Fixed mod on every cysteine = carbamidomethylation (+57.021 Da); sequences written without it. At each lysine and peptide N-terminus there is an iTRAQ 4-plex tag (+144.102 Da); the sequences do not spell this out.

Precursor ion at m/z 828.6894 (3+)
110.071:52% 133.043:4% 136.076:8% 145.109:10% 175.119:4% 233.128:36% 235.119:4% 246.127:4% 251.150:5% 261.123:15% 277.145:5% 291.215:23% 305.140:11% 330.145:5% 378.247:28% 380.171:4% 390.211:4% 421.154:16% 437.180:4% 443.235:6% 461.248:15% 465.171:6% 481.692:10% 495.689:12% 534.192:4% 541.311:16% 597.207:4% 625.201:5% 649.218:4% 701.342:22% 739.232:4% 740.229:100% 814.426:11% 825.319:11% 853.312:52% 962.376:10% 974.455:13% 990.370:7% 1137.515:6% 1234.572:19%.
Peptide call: CCCDLHPYPYCLCYSK, 99%
Molecular formula: C101[13C]6H158N26[15N]2O30S5 | Monoisotopic mass: 2483.0444 Da | Share of listed intensity explained: 89% | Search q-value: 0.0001 | Source protein: Outer dense fiber protein 1 (Odf1, Q61999) | Organism: Mus musculus | Cleavage: one end was not made by the enzyme | Stretches of unproven order: P7-Y8
Ions assigned: 110.071 (imm(H)) | 133.043 (imm(C(cam))) | 136.076 (imm(Y)) | 145.109 (intact tag) | 233.128 (internal PY-CO) | 235.119 (internal HP) | 251.150 (internal LH) | 261.123 (internal PY) | 277.145 (a1) | 291.215 (y1) | 305.140 (b1) | 378.247 (y2) | 421.154 (internal PYC) | 437.180 (a2) | 465.171 (b2) | 495.689 (b6++) | 541.311 (y3) | 597.207 (a3) | 625.201 (b3) | 701.342 (y4) | 740.229 (b4) | 814.426 (y5) | 825.319 (a5) | 853.312 (b5) | 962.376 (a6) | 974.455 (y6) | 990.370 (b6) | 1137.515 (y7) | 1234.572 (y8)

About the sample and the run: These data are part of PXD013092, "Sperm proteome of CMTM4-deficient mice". The sample was sourced from Mus musculus. Experimental condition: material: sperm; itraq mix: Cmtm4 knockout and wild type. The protease used was trypsin. Acquired on Q Exactive.